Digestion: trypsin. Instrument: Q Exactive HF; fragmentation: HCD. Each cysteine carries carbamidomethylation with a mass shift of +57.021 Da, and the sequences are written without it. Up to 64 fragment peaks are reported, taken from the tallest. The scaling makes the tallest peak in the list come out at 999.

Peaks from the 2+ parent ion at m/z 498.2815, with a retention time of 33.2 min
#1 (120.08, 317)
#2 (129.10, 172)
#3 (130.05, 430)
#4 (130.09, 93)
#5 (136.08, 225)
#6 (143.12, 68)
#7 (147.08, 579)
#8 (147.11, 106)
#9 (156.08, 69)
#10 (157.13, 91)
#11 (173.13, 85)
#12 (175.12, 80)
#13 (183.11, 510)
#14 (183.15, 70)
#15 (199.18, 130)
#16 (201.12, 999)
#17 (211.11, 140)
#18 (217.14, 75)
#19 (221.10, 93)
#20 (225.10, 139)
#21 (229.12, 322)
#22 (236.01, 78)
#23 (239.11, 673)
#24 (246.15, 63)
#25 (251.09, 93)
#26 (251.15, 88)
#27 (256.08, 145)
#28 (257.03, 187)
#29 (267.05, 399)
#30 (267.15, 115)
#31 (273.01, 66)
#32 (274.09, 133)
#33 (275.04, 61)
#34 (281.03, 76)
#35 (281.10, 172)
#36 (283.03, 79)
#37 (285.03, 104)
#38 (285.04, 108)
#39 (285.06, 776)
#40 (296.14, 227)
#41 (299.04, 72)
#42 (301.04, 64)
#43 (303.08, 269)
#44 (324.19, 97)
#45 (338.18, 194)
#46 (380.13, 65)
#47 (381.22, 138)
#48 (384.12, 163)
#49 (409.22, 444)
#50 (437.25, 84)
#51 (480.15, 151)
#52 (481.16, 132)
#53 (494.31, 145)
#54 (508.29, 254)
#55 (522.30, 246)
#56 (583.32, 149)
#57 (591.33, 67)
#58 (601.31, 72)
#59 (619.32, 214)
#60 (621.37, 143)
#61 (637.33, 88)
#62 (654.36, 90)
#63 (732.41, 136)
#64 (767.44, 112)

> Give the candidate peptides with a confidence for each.
EVLASHLVQ, probability 99%

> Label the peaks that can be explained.
147.08: y1, 246.15: y2, 583.32: y5, 654.36: y6, 767.44: y7, 229.12: b2, 637.33: b6, 130.05: y1-NH3, 211.11: b2-H2O, 324.19: b3-H2O, 619.32: b6-H2O, 732.41: b7-H2O, 201.12: a2, 296.14: int ASH, 338.18: int SHL, 409.22: int LASH, 437.25: int SHLV

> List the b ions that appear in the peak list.
b2 and b6.

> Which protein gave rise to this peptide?
Transportin-2 (TNPO2, O14787), residues 289 to 297.